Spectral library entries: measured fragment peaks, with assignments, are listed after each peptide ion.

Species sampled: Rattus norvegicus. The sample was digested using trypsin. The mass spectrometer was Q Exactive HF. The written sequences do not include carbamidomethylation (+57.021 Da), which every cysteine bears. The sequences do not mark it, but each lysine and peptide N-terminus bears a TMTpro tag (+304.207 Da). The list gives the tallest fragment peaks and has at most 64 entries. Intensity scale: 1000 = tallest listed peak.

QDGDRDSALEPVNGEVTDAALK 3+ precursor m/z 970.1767
'138.055' '41'
'204.087' '29'
'230.170' '61'
'233.180' '39'
'301.114' '30' int NGE
'305.214' '53' intact tag
'433.273' '39' b1
'451.320' '344' y1
'496.237' '85' b6++
'548.300' '150' b2
'564.404' '257' y2
'635.441' '225' y3
'706.478' '294' y4
'720.348' '94' b4
'821.505' '177' y5
'844.379' '30'
'922.553' '314' y6
'991.477' '63' b6
'1021.621' '123' y7
'1078.509' '40' b7
'1121.549' '31' a8
'1132.520' '29' b8-NH3
'1149.547' '68' b8
'1150.665' '31' y8
'1207.685' '87' y9
'1230.619' '29'
'1231.536' '49'
'1262.631' '149' b9
'1321.730' '76' y10
'1363.677' '141' a10
'1391.673' '771' b10
'1488.725' '175' b11
'1517.849' '132' y12
'1559.798' '115' a12
'1587.795' '230' b12
'1701.835' '232' b13
'1727.764' '30'
'1758.859' '117' b14
'1859.905' '150' a15
'1870.878' '71' b15-NH3
'1887.900' '556' b15
'1958.974' '40' a16
'1986.969' '198' b16
'2071.008' '45' b17-NH3
'2088.019' '65' b17
'2186.027' '90' b18-NH3
'2189.175' '78' y18
'2203.044' '358' b18
'2257.067' '39' b19-NH3
'2274.080' '159' b19
'2328.101' '34' b20-NH3
'2345.115' '153' b20
'2361.222' '142' y20
'2458.202' '30' b21
'2476.243' '41' y21
'2604.305' '33'
'2677.349' '41'
'2730.362' '124'
'2733.368' '203'
'2748.379' '422'
'2751.390' '559'
'2777.379' '37'
'2891.497' '199'
'2908.514' '1000' p
Posterior probability: 0.99

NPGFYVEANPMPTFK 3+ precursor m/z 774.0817
'120.081' '131' imm(F)
'136.076' '334' imm(Y)
'153.102' '58'
'155.082' '18' int PG
'171.113' '42' int PT-CO
'175.087' '21'
'181.097' '19' int PT-H2O
'183.076' '22'
'199.108' '42' int PT
'201.106' '57' int PM-CO
'212.103' '17' int NP
'229.101' '27' int PM
'229.118' '54' int VE
'230.170' '28'
'233.180' '17'
'235.144' '36' int YV-CO
'263.139' '35' int YV
'297.120' '27' int EAN-H2O
'305.215' '39' intact tag
'309.090' '24'
'315.130' '16' int EAN
'326.117' '16'
'388.288' '24'
'391.263' '18' a1
'392.182' '37' int YVE
'419.257' '260' b1
'451.320' '199' y1
'465.214' '23' int PGFY
'564.282' '16' int PGFYV
'573.332' '208' b3
'598.389' '229' y2
'661.421' '26'
'681.427' '17' y3-H2O
'692.405' '82' a4
'693.325' '40' int PGFYVE
'699.437' '159' y3
'709.420' '49'
'719.398' '22' y10++
'720.400' '779' b4
'756.386' '18'
'764.361' '16'
'778.479' '61' y4-H2O
'795.486' '21'
'796.489' '1000' y4
'855.468' '65' a5
'875.526' '28'
'878.404' '32'
'883.463' '688' b5
'903.454' '18'
'927.529' '83' y5
'954.537' '23' a6
'982.532' '292' b6
'1024.583' '171' y6
'1111.575' '149' b7
'1131.564' '31'
'1182.613' '90' b8
'1264.697' '17'
'1268.659' '21' a9
'1279.631' '22' b9-NH3
'1296.655' '143' b9
'1393.708' '52' b10
'1507.722' '34' b11-NH3
'1546.835' '23'
'1547.907' '21'
Posterior probability: 0.99

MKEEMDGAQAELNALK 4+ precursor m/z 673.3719
'110.071' '24'
'155.081' '27'
'158.092' '43' int NA-CO
'186.087' '35' int NA
'200.103' '42' int AQ
'201.087' '59' int AE
'228.134' '55' int LN
'230.170' '38'
'233.180' '38'
'299.171' '40' int LNA
'305.214' '52' intact tag
'371.742' '50'
'388.288' '28'
'436.255' '33' b1
'450.317' '24'
'451.320' '691' y1
'456.256' '23'
'548.373' '33'
'564.404' '475' y2
'635.441' '204' y3
'645.425' '103'
'732.457' '55' y4-NH3
'741.883' '35' b8-H2O++
'742.478' '60'
'749.484' '247' y4
'760.452' '27'
'799.499' '48'
'845.540' '36' y5-NH3
'862.567' '60' y5
'868.556' '87' b2
'997.599' '125' b3
'1108.631' '25' b4-H2O
'1126.642' '382' b4
'1212.574' '67'
'1239.671' '37' b5-H2O
'1257.682' '215' b5
'1269.595' '32'
'1274.707' '26'
'1327.825' '35'
'1340.631' '41'
'1343.643' '30'
'1354.699' '27' b6-H2O
'1372.709' '454' b6
'1411.719' '39' b7-H2O
'1429.730' '1000' b7
'1467.689' '47'
'1472.773' '195' a8
'1500.767' '951' b8
'1517.793' '97'
'1600.831' '150' a9
'1610.813' '46' b9-H2O
'1628.825' '818' b9
'1654.859' '33'
'1668.769' '36'
'1671.868' '31' a10
'1681.838' '47' b10-H2O
'1699.862' '512' b10
'1800.910' '75' a11
'1810.880' '74' b11-H2O
'1828.905' '622' b11
'1941.991' '49' b12
'1965.931' '27'
'2109.054' '24' b14-H2O
'2127.070' '134' b14
Posterior probability: 0.99